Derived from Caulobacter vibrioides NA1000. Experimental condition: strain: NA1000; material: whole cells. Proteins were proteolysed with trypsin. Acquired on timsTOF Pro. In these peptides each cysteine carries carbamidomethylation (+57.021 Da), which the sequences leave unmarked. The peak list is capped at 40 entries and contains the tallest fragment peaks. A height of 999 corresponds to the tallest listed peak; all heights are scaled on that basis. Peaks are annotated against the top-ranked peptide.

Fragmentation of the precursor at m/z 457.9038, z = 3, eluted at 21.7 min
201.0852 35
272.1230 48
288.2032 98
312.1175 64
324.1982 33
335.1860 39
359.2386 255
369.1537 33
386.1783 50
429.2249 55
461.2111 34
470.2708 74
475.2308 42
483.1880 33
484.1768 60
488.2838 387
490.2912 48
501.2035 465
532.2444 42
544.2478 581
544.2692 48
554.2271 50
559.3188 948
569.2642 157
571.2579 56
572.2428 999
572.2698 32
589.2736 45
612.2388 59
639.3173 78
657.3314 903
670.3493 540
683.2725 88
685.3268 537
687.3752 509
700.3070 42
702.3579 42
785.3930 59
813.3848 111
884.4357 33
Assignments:
288.2032	y2 +IR
359.2386	y3 +A
488.2838	y4 +E
559.3188	y5 +A
687.3752	y6 +Q
386.1783	b4
501.2035	b5 +D
572.2428	b6 +A
685.3268	b7 +I
813.3848	b8 +Q
470.2708	y4-H2O
670.3493	y6-NH3
335.1860	y6-H2O^2
369.1537	b4-NH3
483.1880	b5-H2O
484.1768	b5-NH3
554.2271	b6-H2O
544.2478	a6
657.3314	a7
785.3930	a8
201.0852	int AE
272.1230	int AEA
Top candidate: GGDRDAIQAEAIR
Confidence: firm
Other possibilities: -
Modified residues: none; Precursor mass error: -0.5 ppm; Protein: NAD-specific glutamate dehydrogenase GdhZ (gdhZ, A0A0H3C571); Location: 848-860; Taxon: Caulobacter vibrioides; Observed mass: 1370.690 Da; Residues the ladder does not order: G1-R4, I12-R13